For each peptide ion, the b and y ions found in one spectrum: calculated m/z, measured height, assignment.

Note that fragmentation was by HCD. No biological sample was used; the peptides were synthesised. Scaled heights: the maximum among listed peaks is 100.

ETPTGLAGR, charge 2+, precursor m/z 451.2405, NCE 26
231.098   6.0 = b2
232.140   3.0 = y2
303.178   12.0 = y3
336.195   100.0 = y7^2+
386.719   2.0 = y8^2+
416.262   4.0 = y4
473.283   22.0 = y5
574.331   16.0 = y6
671.383   36.0 = y7

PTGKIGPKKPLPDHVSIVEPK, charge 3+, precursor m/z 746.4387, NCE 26
147.113   9.0 = y1
199.108   7.0 = b2
244.166   100.0 = y2
256.129   3.0 = b3
373.208   5.0 = y3
384.224   20.0 = b4
454.290   12.0 = b9^2+
454.764   12.0 = y8^2+
497.308   22.0 = b5
554.330   9.0 = b6
559.358   37.0 = b11^2+
560.803   30.0 = y10^2+
585.361   4.0 = y5
607.885   3.0 = b12^2+
665.398   32.0 = b13^2+
672.393   15.0 = y6
729.919   8.0 = y13^2+
733.928   17.0 = b14^2+
771.461   11.0 = y7
779.477   6.0 = b8
783.462   17.0 = b15^2+
826.978   10.0 = b16^2+
842.493   11.0 = y15^2+
871.004   42.0 = y16^2+
883.520   10.0 = b17^2+
907.572   17.0 = b9
908.520   19.0 = y8
927.546   23.0 = y17^2+
933.054   18.0 = b18^2+
997.575   99.0 = b19^2+
1020.104   11.0 = y19^2+
1023.547   5.0 = y9
1070.628   7.0 = y20^2+
1117.709   12.0 = b11
1120.600   25.0 = y10
1330.737   11.0 = y12

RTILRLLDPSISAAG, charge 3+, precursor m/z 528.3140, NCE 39
147.076   10.0 = y2
320.716   2.0 = b5^2+
433.800   2.0 = b7^2+
491.314   100.0 = b8^2+
539.840   4.0 = b9^2+
583.356   27.0 = b10^2+
639.898   5.0 = b11^2+
683.414   10.0 = b12^2+
718.933   3.0 = b13^2+

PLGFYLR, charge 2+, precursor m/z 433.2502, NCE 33
175.119   47.0 = y1
211.144   13.0 = b2
268.166   17.0 = b3
288.203   6.0 = y2
451.266   9.0 = y3
598.335   6.0 = y4
655.356   100.0 = y5
768.440   71.0 = y6

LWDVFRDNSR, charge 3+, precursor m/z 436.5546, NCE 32
175.119   14.0 = y1
262.151   2.0 = y2
300.171   4.0 = b2
324.165   2.0 = y5^2+
376.194   16.0 = y3
397.699   6.0 = y6^2+
447.233   55.0 = y7^2+
491.221   6.0 = y4
504.746   100.0 = y8^2+
597.786   93.0 = y9^2+

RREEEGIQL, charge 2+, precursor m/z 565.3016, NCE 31
132.102   8.0 = y1
260.160   20.0 = y2
286.151   9.0 = b4^2+
313.210   18.0 = b2
350.672   34.0 = b5^2+
379.183   22.0 = b6^2+
435.725   34.0 = b7^2+
442.252   6.0 = b3
499.754   100.0 = b8^2+
571.295   5.0 = b4
688.351   3.0 = y6
700.337   4.0 = b5
757.359   5.0 = b6
870.443   13.0 = b7

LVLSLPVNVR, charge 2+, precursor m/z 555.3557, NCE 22
213.160   59.0 = b2
292.679   2.0 = y5^2+
326.244   16.0 = b3
349.221   4.0 = y6^2+
413.276   14.0 = b4
449.279   24.0 = y8^2+
498.814   2.0 = y9^2+
526.360   13.0 = b5
584.352   100.0 = y5
697.436   15.0 = y6
784.468   41.0 = y7
897.552   60.0 = y8
996.620   1.0 = y9

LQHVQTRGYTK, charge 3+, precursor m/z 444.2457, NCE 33
147.113   24.0 = y1
242.150   17.0 = b2
248.160   10.0 = y2
363.201   4.0 = y6^2+
379.209   13.0 = b3
411.224   2.0 = y3
427.230   14.0 = y7^2+
432.246   1.0 = b7^2+
460.757   2.0 = b8^2+
468.245   6.0 = y4
476.764   36.0 = y8^2+
542.288   5.0 = b9^2+
545.294   100.0 = y9^2+
592.812   3.0 = b10^2+
609.323   5.0 = y10^2+
624.346   3.0 = y5
725.394   15.0 = y6
853.453   44.0 = y7
952.521   28.0 = y8